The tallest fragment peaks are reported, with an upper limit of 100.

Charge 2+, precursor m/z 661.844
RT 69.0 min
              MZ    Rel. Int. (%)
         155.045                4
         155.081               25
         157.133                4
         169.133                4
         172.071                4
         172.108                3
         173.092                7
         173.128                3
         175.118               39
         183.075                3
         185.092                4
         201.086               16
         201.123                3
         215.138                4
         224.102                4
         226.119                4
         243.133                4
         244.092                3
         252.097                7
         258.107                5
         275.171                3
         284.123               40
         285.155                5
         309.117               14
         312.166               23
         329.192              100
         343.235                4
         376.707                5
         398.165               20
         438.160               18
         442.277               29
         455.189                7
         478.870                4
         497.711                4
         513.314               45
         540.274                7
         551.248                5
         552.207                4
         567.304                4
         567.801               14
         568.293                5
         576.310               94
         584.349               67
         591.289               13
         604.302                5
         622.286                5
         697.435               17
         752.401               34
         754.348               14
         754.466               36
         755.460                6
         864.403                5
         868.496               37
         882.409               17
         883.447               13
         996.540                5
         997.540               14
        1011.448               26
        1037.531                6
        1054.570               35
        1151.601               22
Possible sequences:
#1 GNPGENGLAALPGR (confident, 99%)
PTMs: none
Molecular formula: C55H91N19O19
Share of listed intensity explained: 71%
Protein match: Hydroxypyruvate isomerase, putative (SPO2563, Q5LQC9)
Position in protein: 64-77
Annotation:
b2-NH3	155.05
int(PG)	155.08
b2	172.07
y1	175.12
int(EN)	244.09
b3-NH3	252.10
int(PGE)	284.12
int(NGL)	285.16
b4-NH3	309.12
y3-NH3	312.17
y3	329.19
int(NPGE)	398.17
b5-NH3	438.16
y4	442.28
b5	455.19
y5	513.31
b6-NH3	552.21
y12-H2O(2+)	567.30
y12-NH3(2+)	567.80
y12(2+)	576.31
y6	584.35
y7	697.44
y9	868.50
y10	997.54
y11-NH3	1037.53
y11	1054.57
y12	1151.60
Likely co-fragmented peptide: EAIEQYGMVER, 2+, precursor 662.81. Ions: b2 201.09, y5 591.29, y6 754.35, y7 882.41, y8 1011.45

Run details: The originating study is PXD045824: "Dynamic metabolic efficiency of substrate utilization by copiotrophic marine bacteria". Organisms in this study: Alteromonas macleodii and Ruegeria pomeroyi DSS-3. Sample details: strain: DSS-3; material: cells; medium: acetate. Cleavage enzyme: trypsin. Recorded on Orbitrap Fusion.